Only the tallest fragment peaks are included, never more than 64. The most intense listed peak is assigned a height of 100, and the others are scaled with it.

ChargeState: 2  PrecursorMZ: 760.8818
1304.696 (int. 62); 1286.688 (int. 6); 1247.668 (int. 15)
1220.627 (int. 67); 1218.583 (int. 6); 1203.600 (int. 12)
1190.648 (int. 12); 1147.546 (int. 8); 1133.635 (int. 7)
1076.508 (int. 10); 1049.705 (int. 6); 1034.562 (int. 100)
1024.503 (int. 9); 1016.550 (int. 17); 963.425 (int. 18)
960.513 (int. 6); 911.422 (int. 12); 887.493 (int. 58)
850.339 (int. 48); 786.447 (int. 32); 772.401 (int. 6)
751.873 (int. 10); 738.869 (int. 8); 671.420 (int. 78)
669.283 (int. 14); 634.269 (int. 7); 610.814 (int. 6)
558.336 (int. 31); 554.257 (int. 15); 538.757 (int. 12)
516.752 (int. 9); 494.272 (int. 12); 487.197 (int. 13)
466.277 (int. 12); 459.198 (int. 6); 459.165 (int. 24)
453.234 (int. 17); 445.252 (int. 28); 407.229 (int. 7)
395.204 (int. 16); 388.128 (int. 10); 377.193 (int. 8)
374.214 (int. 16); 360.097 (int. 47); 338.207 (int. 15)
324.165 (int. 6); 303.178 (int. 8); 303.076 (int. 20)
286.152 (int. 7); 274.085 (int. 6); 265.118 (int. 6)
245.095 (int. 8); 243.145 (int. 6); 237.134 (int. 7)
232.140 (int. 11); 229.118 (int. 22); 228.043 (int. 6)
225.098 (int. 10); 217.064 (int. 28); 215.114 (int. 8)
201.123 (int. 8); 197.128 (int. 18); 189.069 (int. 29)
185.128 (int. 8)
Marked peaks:
232.140 → y2
303.178 → y3
374.214 → y4
445.252 → y5
558.336 → y6
671.420 → y7
786.447 → y8
887.493 → y9
1034.562 → y10
1133.635 → y11
1190.648 → y12
1247.668 → y13
1304.696 → y14
217.064 → b2
274.085 → b3
388.128 → b5
487.197 → b6
634.269 → b7
850.339 → b9
963.425 → b10
1076.508 → b11
1147.546 → b12
1218.583 → b13
215.114 → y2-NH3
286.152 → y3-NH3
1016.550 → y10-H2O
1286.688 → y14-H2O
189.069 → a2
751.873 → p-H2O++
185.128 → int. LA
201.123 → int. DI-CO
229.118 → int. DI
Possible peptides:
1. M[Oxidation]S[Dehydrated]GGGVFTDILAAAGR, 90%
Formula: C65H105N19O21S
Calculated mass: 1519.7453 Da
Intensity explained: 63%
Taxon: Chlorobaculum tepidum
Neutral mass: 1519.749 Da
Order not shown by the fragments: M1-S2, G15-R16

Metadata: Sample species: Chlorobaculum tepidum TLS. Proteins were cut into peptides with trypsin. Fragmentation | HCD.